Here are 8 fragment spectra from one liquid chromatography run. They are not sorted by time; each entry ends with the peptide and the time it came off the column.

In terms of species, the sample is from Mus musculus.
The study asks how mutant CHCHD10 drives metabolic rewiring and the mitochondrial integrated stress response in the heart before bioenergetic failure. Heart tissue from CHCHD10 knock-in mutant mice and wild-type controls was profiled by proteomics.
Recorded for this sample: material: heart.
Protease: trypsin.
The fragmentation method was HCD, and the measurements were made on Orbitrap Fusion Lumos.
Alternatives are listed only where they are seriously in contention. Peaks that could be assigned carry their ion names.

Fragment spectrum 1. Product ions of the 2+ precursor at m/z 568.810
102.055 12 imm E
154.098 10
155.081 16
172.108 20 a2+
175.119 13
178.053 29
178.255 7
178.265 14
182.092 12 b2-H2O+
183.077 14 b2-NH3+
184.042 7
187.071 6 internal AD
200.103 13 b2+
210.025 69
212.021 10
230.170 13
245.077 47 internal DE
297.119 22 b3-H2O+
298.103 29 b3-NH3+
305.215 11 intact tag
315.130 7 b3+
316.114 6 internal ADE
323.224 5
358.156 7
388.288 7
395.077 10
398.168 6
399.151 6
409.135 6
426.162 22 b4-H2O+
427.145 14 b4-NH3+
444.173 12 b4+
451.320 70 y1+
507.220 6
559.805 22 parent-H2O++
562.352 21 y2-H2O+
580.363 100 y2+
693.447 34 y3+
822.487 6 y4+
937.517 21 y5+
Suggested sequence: QADEIEK(+304.21)
Match confidence: 0.99
Retention time: 17.6 min

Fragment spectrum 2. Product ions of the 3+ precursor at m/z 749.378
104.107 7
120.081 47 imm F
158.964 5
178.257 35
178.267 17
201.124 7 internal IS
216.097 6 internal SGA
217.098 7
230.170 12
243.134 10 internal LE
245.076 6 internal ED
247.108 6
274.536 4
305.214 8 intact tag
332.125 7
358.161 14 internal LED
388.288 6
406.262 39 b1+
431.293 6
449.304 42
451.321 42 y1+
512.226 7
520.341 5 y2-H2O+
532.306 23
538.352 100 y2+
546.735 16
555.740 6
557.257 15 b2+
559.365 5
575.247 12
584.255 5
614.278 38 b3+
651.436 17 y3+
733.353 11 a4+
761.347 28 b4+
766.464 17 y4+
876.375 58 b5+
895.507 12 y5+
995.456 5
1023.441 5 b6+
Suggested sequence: (+304.21)-TC(+47.98)GFDFSGALEDISK(+304.21)
Match confidence: 0.90
Retention time: 99.9 min

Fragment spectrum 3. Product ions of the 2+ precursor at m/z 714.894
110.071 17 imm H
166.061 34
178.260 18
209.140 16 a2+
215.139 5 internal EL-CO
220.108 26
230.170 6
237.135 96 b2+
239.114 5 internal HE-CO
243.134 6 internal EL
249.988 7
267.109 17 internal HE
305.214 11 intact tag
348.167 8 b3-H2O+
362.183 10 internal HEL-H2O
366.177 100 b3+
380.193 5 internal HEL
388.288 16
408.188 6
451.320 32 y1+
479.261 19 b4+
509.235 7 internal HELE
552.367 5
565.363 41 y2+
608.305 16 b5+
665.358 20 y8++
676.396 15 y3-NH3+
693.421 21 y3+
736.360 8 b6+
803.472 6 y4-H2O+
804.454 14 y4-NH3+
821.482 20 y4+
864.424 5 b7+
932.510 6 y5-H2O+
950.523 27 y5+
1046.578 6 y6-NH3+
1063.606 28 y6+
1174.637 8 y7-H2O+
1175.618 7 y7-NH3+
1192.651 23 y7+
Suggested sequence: VHELEQQNK(+304.21)
Match confidence: 0.99
Retention time: 11.3 min

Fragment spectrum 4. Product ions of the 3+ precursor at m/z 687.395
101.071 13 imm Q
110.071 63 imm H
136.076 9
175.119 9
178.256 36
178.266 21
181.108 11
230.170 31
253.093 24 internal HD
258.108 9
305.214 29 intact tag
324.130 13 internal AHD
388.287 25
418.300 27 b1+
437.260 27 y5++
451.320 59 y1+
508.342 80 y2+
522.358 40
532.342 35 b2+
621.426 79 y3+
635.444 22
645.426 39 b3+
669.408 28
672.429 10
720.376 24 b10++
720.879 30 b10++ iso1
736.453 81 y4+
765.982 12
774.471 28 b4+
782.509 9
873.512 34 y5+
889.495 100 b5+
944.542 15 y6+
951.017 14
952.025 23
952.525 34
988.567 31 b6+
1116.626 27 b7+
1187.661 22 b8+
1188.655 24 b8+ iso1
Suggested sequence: (+304.21)-LNLEDVQAHDLGK(+304.21)
Match confidence: 0.99
Retention time: 60.2 min

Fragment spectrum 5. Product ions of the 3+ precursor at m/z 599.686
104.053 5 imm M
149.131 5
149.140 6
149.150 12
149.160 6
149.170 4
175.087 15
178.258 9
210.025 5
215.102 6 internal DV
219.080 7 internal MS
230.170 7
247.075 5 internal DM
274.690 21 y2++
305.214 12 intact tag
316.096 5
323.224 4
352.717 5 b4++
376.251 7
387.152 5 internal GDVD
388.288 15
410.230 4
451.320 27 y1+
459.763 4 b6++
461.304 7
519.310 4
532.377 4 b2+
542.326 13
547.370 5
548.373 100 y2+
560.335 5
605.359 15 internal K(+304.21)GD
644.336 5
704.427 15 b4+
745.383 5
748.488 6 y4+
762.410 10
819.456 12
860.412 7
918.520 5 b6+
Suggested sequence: VK(+304.21)GDVDMSLPK(+304.21)
Match confidence: 0.99
Retention time: 46.0 min

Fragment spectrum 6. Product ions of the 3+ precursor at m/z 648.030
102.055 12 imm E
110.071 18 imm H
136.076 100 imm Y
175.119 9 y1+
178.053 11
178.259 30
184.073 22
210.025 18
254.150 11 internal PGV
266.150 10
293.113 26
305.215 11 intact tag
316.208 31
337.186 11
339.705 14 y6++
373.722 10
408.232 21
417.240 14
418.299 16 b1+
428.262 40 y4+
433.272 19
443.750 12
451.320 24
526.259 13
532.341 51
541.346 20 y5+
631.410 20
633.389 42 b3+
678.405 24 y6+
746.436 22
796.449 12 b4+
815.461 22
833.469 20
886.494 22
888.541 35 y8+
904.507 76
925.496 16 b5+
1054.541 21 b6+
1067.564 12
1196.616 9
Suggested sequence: (+304.21)-LSQYQ(+0.98)EPIHLPGVR
Match confidence: 0.99
Retention time: 66.2 min

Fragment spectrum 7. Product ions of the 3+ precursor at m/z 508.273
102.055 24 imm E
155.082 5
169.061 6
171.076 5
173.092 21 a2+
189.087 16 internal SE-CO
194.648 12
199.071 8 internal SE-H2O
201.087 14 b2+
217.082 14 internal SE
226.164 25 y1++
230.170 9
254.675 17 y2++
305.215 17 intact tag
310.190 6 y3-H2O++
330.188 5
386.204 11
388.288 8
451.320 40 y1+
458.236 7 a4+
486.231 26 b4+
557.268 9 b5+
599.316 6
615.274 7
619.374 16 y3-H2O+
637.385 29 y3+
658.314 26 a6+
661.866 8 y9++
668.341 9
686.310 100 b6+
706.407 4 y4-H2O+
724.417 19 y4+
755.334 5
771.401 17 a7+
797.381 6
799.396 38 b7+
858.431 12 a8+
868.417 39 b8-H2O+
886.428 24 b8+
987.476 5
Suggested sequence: AEERAELSEGK(+304.21)
Match confidence: 0.99
Retention time: 14.7 min

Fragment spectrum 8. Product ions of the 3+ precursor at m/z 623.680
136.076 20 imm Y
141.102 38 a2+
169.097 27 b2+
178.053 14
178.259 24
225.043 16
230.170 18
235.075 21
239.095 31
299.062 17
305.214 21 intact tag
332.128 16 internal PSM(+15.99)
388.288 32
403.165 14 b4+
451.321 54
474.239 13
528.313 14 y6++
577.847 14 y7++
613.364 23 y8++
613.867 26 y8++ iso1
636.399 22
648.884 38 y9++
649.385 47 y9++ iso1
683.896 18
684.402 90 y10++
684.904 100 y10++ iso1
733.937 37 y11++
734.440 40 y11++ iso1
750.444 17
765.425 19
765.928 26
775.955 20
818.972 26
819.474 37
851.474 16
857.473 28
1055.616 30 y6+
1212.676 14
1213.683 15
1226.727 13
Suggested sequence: APSM(+15.99)VAAAVTYSK(+304.21)PR
Match confidence: 0.98
Retention time: 31.7 min